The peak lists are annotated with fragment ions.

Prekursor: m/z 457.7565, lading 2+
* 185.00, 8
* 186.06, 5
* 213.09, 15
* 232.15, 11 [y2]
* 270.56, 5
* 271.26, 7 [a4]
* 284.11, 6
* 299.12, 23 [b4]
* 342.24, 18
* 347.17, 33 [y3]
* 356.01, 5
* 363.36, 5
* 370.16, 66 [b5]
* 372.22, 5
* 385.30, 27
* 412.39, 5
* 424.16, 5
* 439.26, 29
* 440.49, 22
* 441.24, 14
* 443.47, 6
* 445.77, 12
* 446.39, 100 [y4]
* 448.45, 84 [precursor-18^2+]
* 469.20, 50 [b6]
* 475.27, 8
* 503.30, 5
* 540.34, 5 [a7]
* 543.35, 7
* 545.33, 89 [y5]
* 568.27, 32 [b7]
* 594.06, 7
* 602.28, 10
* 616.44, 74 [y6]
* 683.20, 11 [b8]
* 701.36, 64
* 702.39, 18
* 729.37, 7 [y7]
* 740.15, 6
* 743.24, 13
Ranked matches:
  GGALAVVDGR (prob. 0.99)
Modified residues: none | Calculated mass: 913.4981 Da | Precursor mass error: +0.3 ppm | Cleavages seen: 6 of 9 | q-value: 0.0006 | Precursor neutral mass: 913.498 Da | Residues the ladder does not order: G1-A3, G9-R10

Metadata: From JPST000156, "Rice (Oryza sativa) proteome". In terms of species, the sample is from Oryza sativa. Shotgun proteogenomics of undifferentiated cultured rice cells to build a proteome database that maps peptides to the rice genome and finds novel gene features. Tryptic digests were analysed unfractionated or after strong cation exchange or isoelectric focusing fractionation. The sample: material: undifferentiated cultured cells; extract: tryptic digest; fraction: IEF fraction 4. The peptides result from digestion with trypsin. The instrument used was LTQ Orbitrap. Fragment tolerance: 0.5 m/z.